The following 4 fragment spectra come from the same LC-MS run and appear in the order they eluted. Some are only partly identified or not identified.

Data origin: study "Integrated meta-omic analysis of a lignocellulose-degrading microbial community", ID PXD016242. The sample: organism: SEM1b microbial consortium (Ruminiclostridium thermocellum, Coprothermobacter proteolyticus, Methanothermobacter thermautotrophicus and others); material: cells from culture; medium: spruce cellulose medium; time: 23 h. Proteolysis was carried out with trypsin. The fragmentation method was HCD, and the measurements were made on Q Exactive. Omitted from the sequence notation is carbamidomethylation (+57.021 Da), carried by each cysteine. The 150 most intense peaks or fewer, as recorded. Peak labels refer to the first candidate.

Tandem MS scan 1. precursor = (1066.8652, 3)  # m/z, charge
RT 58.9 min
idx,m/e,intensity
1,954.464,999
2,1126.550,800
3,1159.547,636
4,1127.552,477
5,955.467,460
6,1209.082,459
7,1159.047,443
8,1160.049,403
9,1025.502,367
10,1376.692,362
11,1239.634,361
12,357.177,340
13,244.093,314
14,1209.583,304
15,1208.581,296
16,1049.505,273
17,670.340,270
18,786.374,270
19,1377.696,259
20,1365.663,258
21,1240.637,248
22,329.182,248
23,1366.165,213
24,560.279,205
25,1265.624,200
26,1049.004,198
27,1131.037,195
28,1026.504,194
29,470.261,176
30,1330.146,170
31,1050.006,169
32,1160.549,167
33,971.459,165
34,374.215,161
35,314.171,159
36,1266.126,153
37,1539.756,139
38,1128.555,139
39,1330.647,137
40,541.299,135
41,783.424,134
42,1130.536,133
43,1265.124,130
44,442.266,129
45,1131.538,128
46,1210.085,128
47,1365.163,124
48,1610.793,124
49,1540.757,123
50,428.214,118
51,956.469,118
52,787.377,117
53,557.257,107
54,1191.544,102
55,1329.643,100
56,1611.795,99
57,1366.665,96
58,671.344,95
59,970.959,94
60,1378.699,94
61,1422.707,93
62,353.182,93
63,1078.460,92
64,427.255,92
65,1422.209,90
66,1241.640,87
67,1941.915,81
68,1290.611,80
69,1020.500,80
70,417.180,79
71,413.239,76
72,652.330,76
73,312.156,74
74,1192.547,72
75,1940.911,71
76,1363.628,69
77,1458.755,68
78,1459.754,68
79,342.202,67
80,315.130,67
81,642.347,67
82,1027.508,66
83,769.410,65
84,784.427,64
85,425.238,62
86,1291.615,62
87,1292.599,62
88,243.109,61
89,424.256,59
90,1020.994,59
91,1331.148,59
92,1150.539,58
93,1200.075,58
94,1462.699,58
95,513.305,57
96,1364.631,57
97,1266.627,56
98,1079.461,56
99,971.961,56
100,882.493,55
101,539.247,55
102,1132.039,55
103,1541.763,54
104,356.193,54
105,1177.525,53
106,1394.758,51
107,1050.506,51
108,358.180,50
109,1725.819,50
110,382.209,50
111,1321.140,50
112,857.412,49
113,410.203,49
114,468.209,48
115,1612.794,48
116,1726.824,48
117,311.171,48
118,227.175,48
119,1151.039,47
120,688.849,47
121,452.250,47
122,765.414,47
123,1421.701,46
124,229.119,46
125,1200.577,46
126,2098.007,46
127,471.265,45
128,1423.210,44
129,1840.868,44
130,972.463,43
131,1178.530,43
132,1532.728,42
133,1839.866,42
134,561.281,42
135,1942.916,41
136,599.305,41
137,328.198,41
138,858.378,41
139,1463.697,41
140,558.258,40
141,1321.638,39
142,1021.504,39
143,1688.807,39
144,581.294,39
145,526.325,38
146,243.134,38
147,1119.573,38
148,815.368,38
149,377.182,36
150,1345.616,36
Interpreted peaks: 374.215: y4 | 560.279: y6 | 786.374: y8 | 857.412: y9 | 954.464: y10 | 1025.502: y11 | 1126.550: y12 | 1239.634: y13 | 1376.692: y14 | 688.849: y14++ | 1539.756: y15 | 1610.793: y16 | 1725.819: y17 | 1839.866: y18 | 1940.911: y19 | 970.959: y19++ | 1020.500: y20++ | 1049.004: y21++ | 1130.536: y22++ | 1159.047: y23++ | 1208.581: y24++ | 1265.124: y25++ | 1329.643: y26++ | 1365.163: y27++ | 1421.701: y28++ | 244.093: b3 | 357.177: b4 | 470.261: b5 | 541.299: b6 | 670.340: b7 | 783.424: b8 | 882.493: b9 | 1150.539: y23-NH3++ | 1200.075: y24-NH3++ | 1321.140: y26-NH3++ | 452.250: b5-H2O | 652.330: b7-H2O | 765.414: b8-H2O | 329.182: a4 | 442.266: a5 | 513.305: a6 | 642.347: a7 | 227.175: IL internal | 229.119: N[Deamidated]I internal | 243.134: EI internal | 314.171: LAE internal | 315.130: GEGA internal | 342.202: N[Deamidated]IL internal | 377.182: VGYG internal | 413.239: AN[Deamidated]IL internal | 427.255: ILAE internal | 358.180: b4 iso1 | 471.265: b5 iso1 | 561.281: y6 iso1 | 671.344: b7 iso1 | 784.427: b8 iso1 | 787.377: y8 iso1 | 955.467: y10 iso1 | 956.469: y10 iso2 | 971.459: y19++ iso1 | 971.961: y19++ iso2 | 972.463: y19++ iso3 | 1020.994: y20++ iso1 | 1021.504: y20++ iso2 | 1026.504: y11 iso1 | 1027.508: y11 iso2 | 1049.505: y21++ iso1 | 1050.006: y21++ iso2 | 1050.506: y21++ iso3 | 1127.552: y12 iso1 | 1128.555: y12 iso2 | 1131.037: y22++ iso1 | 1131.538: y22++ iso2 | 1132.039: y22++ iso3 | 1151.039: y23-NH3++ iso1 | 1159.547: y23++ iso1 | 1160.049: y23++ iso2 | 1160.549: y23++ iso3 | 1200.577: y24-NH3++ iso1 | 1209.082: y24++ iso1 | 1209.583: y24++ iso2 | 1210.085: y24++ iso3 | 1240.637: y13 iso1 | 1241.640: y13 iso2 | 1265.624: y25++ iso1 | 1266.126: y25++ iso2 | 1266.627: y25++ iso3 | 1321.638: y26-NH3++ iso1 | 1330.146: y26++ iso1 | 1330.647: y26++ iso2 | 1331.148: y26++ iso3 | 1365.663: y27++ iso1 | 1366.165: y27++ iso2 | 1366.665: y27++ iso3 | 1377.696: y14 iso1 | 1378.699: y14 iso2 | 1422.209: y28++ iso1 | 1422.707: y28++ iso2 | 1423.210: y28++ iso3 | 1540.757: y15 iso1 | 1541.763: y15 iso2 | 1611.795: y16 iso1 | 1612.794: y16 iso2 | 1726.824: y17 iso1 | 1840.868: y18 iso1 | 1941.915: y19 iso1 | 1942.916: y19 iso2
Shortlist:
  GAN[Deamidated]ILAEIVGYGVTNDAYHITAPAPEGEGAAR [0.95]
Mass error: +3.4 ppm; Residues whose order the peaks leave open: G1-N3, P25-E26, G27-E28, G29-R32

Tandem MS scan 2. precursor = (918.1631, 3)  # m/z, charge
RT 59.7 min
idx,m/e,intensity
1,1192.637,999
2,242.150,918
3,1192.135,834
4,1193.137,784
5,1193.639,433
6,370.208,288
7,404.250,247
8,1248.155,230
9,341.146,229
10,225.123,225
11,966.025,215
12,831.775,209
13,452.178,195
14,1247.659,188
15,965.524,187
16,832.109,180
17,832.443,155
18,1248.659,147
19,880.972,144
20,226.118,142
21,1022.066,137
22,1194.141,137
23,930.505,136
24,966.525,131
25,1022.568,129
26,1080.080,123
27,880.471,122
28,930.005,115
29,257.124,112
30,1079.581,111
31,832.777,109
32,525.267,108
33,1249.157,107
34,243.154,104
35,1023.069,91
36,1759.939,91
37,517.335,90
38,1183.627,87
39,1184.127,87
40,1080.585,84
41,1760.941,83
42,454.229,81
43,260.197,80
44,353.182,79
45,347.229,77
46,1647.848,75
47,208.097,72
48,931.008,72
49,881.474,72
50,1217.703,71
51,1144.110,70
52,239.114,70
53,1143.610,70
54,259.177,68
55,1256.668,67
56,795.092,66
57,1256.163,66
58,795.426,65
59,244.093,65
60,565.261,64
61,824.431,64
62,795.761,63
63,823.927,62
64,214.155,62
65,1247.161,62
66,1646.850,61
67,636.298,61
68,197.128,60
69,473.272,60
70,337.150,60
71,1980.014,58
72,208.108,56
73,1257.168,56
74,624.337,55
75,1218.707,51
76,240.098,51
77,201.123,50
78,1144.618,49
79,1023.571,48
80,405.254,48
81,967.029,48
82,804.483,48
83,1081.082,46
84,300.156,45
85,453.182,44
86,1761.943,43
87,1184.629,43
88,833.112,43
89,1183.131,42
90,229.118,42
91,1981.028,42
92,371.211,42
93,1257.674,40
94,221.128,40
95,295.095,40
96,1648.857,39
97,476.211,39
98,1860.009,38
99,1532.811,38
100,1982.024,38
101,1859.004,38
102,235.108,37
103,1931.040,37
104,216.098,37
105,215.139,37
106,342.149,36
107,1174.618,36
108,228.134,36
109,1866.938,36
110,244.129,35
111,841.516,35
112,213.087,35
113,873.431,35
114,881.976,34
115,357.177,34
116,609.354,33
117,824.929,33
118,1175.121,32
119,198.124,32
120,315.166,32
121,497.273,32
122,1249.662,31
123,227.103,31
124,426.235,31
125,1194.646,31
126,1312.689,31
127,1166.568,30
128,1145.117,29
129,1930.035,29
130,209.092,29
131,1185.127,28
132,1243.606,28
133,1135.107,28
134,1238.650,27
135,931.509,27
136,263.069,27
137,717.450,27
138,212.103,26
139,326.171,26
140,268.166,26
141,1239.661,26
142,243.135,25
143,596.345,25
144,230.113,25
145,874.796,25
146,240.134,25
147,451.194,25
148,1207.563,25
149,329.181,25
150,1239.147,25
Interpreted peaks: none
Shortlist: not identified

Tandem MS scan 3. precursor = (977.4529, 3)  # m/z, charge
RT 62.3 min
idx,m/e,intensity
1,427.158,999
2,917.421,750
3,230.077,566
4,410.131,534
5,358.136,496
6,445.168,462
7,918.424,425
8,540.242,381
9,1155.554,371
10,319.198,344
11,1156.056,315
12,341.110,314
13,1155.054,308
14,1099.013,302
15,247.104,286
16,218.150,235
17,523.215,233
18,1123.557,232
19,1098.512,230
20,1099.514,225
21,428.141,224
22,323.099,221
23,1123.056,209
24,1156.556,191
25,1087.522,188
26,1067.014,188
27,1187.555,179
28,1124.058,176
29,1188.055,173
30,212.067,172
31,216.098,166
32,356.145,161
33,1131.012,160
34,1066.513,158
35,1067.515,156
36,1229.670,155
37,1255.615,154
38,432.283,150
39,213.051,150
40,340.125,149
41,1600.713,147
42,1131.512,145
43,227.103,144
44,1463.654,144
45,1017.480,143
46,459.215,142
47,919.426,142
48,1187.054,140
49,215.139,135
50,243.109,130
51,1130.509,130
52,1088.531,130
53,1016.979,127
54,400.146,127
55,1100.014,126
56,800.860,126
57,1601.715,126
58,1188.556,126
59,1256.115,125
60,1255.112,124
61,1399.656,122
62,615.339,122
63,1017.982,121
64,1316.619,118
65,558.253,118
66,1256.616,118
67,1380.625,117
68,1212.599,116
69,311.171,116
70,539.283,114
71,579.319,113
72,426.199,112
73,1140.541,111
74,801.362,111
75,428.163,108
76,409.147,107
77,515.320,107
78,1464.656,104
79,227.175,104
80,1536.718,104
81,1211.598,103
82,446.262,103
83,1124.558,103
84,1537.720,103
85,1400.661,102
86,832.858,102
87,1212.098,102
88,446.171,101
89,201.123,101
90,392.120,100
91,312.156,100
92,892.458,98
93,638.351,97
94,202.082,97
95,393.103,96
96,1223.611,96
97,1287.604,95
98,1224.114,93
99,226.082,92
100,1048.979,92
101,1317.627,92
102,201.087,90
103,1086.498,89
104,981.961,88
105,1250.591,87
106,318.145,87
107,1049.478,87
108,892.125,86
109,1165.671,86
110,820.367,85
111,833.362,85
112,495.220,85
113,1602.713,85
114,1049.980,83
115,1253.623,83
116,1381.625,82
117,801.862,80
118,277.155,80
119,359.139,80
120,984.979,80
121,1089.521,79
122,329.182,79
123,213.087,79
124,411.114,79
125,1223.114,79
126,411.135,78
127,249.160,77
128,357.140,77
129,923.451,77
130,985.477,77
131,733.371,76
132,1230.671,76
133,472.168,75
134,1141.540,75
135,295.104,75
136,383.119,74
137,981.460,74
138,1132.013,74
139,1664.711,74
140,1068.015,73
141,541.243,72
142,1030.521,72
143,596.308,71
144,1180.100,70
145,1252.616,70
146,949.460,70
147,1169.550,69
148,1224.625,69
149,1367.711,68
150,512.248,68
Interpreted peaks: 218.150: y2 | 319.198: y3 | 432.283: y4 | 579.319: y5 | 923.451: y8 | 1664.711: y13 | 832.858: y13++ | 1048.979: y17++ | 1130.509: y18++ | 1187.054: y19++ | 230.077: b2 | 358.136: b3 | 445.168: b4 | 558.253: b5 | 201.123: y2-NH3 | 515.320: y5-CH4SO | 1463.654: y12-CH4SO | 1600.713: y13-CH4SO | 800.860: y13-CH4SO++ | 1016.979: y17-CH4SO++ | 1098.512: y18-CH4SO++ | 1155.054: y19-CH4SO++ | 1399.656: y23-NH3++ | 212.067: b2-H2O | 213.051: b2-NH3 | 340.125: b3-H2O | 341.110: b3-NH3 | 427.158: b4-H2O | 428.141: b4-NH3 | 540.242: b5-H2O | 202.082: a2 | 311.171: QSI-H2O internal | 329.182: QSI internal | 359.139: b3 iso1 | 428.163: b4-H2O iso1 | 446.171: b4 iso1 | 541.243: b5-H2O iso1 | 801.362: y13-CH4SO++ iso1 | 801.862: y13-CH4SO++ iso2 | 833.362: y13++ iso1 | 1017.480: y17-CH4SO++ iso1 | 1017.982: y17-CH4SO++ iso2 | 1049.478: y17++ iso1 | 1049.980: y17++ iso2 | 1099.013: y18-CH4SO++ iso1 | 1099.514: y18-CH4SO++ iso2 | 1100.014: y18-CH4SO++ iso3 | 1131.012: y18++ iso1 | 1131.512: y18++ iso2 | 1132.013: y18++ iso3 | 1155.554: y19-CH4SO++ iso1 | 1156.056: y19-CH4SO++ iso2 | 1156.556: y19-CH4SO++ iso3 | 1187.555: y19++ iso1 | 1188.055: y19++ iso2 | 1188.556: y19++ iso3 | 1464.656: y12-CH4SO iso1 | 1601.715: y13-CH4SO iso1 | 1602.713: y13-CH4SO iso2
Shortlist:
  DNQSIIYATFLHMFM[Dioxidation]YNTEM[Oxidation]LTAK [0.75]
  DNQSIIYATFLHM[Dioxidation]FMYNTEM[Oxidation]LTAK [0.15]
The peaks do not settle the modification site.

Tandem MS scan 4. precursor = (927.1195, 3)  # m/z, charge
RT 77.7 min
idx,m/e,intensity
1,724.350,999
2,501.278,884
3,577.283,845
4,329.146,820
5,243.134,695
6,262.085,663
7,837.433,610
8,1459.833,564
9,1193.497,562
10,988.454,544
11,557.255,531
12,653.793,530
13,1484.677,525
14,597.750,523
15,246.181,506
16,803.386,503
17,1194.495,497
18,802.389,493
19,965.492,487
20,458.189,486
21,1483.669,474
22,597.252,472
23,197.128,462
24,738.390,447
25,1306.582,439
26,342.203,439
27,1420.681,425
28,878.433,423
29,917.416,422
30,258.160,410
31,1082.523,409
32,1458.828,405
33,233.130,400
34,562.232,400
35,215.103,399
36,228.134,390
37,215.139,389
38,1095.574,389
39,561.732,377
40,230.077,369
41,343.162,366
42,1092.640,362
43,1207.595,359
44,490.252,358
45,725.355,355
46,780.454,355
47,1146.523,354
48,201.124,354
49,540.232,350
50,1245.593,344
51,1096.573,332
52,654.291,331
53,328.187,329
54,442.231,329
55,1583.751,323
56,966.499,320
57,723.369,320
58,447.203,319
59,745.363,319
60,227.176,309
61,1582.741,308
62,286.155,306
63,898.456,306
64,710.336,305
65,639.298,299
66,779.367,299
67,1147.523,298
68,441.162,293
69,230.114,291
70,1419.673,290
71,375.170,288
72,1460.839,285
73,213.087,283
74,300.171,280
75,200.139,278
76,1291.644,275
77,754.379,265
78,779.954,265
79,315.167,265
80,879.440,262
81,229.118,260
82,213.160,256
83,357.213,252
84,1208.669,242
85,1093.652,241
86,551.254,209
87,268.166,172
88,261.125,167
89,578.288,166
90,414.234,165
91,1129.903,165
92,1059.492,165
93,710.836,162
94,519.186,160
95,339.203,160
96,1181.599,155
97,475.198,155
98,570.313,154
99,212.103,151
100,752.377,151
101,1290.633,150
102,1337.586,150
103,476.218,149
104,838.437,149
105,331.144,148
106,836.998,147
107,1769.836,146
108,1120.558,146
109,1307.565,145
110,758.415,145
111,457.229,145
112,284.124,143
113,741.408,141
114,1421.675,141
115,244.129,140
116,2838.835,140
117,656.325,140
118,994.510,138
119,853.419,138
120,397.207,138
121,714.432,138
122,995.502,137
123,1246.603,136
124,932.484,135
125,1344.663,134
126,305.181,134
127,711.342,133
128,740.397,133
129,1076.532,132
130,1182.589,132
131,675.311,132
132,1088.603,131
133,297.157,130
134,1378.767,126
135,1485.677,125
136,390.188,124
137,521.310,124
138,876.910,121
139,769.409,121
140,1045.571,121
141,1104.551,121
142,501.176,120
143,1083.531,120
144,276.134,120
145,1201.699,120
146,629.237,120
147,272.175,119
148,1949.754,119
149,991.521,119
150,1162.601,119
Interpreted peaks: 246.181: y2 | 490.252: y4 | 577.283: y5 | 724.350: y6 | 837.433: y7 | 965.492: y8 | 1207.595: y10 | 1483.669: y12 | 1582.741: y13 | 215.103: b2 | 329.146: b3 | 442.231: b4 | 557.255: b5 | 656.325: b6 | 769.409: b7 | 898.456: b8 | 357.213: y3-H2O | 1076.532: y9-NH3 | 1290.633: y11-CH4SO | 1419.673: y12-CH4SO | 540.232: b5-NH3 | 639.298: b6-NH3 | 752.377: b7-NH3 | 994.510: b9-NH3 | 414.234: a4 | 328.187: LDV internal | 342.203: VLE internal | 343.162: DNL internal | 457.229: DVLE internal | 458.189: DNLD internal | 519.186: EM[Oxidation]NQ internal | 562.232: WVEM[Oxidation] internal | 578.288: y5 iso1 | 725.355: y6 iso1 | 838.437: y7 iso1 | 966.499: y8 iso1 | 1420.681: y12-CH4SO iso1 | 1421.675: y12-CH4SO iso2 | 1484.677: y12 iso1 | 1485.677: y12 iso2 | 1583.751: y13 iso1
Shortlist:
  VDNLDVLEIWVEM[Oxidation]NQQLFSDQ[Deamidated]VK [0.98]
Mass error: -2.0 ppm; Residues whose order the peaks leave open: V1-D2, I9-W10, E12-M13, N14-Q15, D20-Q21, V22-K23